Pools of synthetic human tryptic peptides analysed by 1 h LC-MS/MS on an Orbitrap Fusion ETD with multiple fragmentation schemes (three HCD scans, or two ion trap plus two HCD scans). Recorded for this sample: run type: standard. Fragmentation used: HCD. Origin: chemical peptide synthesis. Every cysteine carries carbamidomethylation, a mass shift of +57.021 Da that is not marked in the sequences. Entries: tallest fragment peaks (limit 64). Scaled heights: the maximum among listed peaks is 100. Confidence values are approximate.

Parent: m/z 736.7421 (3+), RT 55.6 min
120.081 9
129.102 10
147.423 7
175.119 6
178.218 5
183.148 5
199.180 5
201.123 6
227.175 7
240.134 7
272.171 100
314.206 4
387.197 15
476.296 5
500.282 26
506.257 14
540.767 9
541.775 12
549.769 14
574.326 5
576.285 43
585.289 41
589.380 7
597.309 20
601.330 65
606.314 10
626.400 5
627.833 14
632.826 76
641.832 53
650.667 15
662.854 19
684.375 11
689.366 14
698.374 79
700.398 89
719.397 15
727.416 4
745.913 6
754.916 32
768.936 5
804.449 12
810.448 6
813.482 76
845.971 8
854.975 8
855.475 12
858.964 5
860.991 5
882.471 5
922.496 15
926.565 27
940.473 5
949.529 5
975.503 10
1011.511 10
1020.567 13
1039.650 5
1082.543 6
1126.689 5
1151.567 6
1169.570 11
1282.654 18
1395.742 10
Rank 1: APAACARLAEASLLLVTLDPR
Posterior probability: 99%
Modified residues: only the fixed ones
Molecular formula: C96H166N28O29S
Calculated mass: 2207.2096 Da
Mass error: -2.3 ppm
Intensity explained: 79%
Backbone bonds with an ion: 14 of 20
Measured neutral mass: 2207.204 Da
Stretches of unproven order: A1-P2, C5-E10
What each peak is:
120.081 9 unknown
129.102 10 unknown
147.423 7 unknown
175.119 6 y1
178.218 5 unknown
183.148 5 unknown
199.180 5 internal LL-CO
201.123 6 internal SL
227.175 7 internal LL
240.134 7 b3
272.171 100 y2
314.206 4 internal SLL
387.197 15 y3
476.296 5 unknown
500.282 26 y4
506.257 14 b10++
540.767 9 unknown
541.775 12 b11++
549.769 14 unknown
574.326 5 unknown
576.285 43 b12-H2O++
585.289 41 b12++
589.380 7 unknown
597.309 20 unknown
601.330 65 y5
606.314 10 unknown
626.400 5 unknown
627.833 14 unknown
632.826 76 b13-H2O++
641.832 53 b13++
650.667 15 unknown
662.854 19 unknown
684.375 11 unknown
689.366 14 b14-H2O++
698.374 79 b14++
700.398 89 y6
719.397 15 unknown
727.416 4 unknown
745.913 6 b15-H2O++
754.916 32 b15++
768.936 5 unknown
804.449 12 b16++
810.448 6 unknown
813.482 76 y7
845.971 8 b17-H2O++
854.975 8 b17++
855.475 12 b17++ 13C
858.964 5 unknown
860.991 5 unknown
882.471 5 unknown
922.496 15 unknown
926.565 27 y8
940.473 5 unknown
949.529 5 y17++
975.503 10 unknown
1011.511 10 b10
1020.567 13 y19++
1039.650 5 y9
1082.543 6 b11
1126.689 5 y10
1151.567 6 b12-H2O
1169.570 11 b12
1282.654 18 b13
1395.742 10 b14